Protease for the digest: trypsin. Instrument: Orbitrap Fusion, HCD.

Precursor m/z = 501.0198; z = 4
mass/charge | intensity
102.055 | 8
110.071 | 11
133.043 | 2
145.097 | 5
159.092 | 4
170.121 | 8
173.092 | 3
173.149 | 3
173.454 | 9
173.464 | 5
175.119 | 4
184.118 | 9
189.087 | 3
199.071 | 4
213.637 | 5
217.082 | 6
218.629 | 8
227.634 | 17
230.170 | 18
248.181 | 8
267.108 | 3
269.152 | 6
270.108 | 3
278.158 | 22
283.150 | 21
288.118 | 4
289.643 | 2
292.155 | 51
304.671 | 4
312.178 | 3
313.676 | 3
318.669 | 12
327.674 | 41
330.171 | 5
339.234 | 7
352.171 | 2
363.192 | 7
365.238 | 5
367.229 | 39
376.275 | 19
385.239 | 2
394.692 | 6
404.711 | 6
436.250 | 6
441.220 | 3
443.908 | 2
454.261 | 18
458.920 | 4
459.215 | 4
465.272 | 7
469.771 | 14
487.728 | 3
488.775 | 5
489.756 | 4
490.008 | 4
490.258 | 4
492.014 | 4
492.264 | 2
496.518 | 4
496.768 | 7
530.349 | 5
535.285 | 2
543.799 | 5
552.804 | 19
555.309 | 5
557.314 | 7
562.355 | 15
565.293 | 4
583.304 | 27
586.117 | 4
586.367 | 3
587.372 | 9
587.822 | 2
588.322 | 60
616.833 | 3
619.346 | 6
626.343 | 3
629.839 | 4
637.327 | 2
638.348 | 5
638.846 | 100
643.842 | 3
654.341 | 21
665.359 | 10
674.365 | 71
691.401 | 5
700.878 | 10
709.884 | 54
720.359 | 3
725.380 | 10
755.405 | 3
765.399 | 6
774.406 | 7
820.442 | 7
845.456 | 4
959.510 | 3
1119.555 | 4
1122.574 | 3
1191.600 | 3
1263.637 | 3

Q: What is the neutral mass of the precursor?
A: 2000.050 Da, i.e. (m/z − 1.00728) × 4.

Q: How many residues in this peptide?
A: The peptide is 13 residues long.

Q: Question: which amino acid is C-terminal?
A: K, lysine.

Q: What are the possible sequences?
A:
* [TMT6plex]-HSEAATAQREEWK[TMT6plex] (0.99)

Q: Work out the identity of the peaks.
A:
- y1, 376.275
- y2, 562.355
- y3, 691.401
- y4, 820.442
- y5++, 488.775
- y6++, 552.804
- y7++, 588.322
- y8++, 638.846
- y9++, 674.365
- y10++, 709.884
- y11++, 774.406
- b1, 367.229
- b1++, 184.118
- b2, 454.261
- b2++, 227.634
- b3, 583.304
- b3++, 292.155
- b4, 654.341
- b4++, 327.674
- b5, 725.380
- b5++, 363.192
- b11++, 720.359
- y5-NH3, 959.510
- y6-H2O++, 543.799
- y8-H2O++, 629.839
- y9-H2O++, 665.359
- y10-H2O++, 700.878
- y11-H2O++, 765.399
- b2-H2O, 436.250
- b2-H2O++, 218.629
- b3-H2O, 565.293
- b3-H2O++, 283.150
- b4-H2O++, 318.669
- b6-H2O++, 404.711
- a1, 339.234
- a3, 555.309
- a4, 626.343
- prec-H2O++++, 496.518
- prec-NH3++++, 496.768
- internal-AT-CO, 145.097
- internal-AT, 173.092
- internal-SE-CO, 189.087
- internal-SE-H2O, 199.071
- internal-SE, 217.082
- internal-SEA-H2O, 270.108
- internal-SEA, 288.118
- imm(E), 102.055
- imm(H), 110.071
- imm(W), 159.092
- whole tag, 230.170

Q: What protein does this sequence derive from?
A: Heterogeneous nuclear ribonucleoprotein D0 (HNRNPD, Q14103), residues 86 to 98.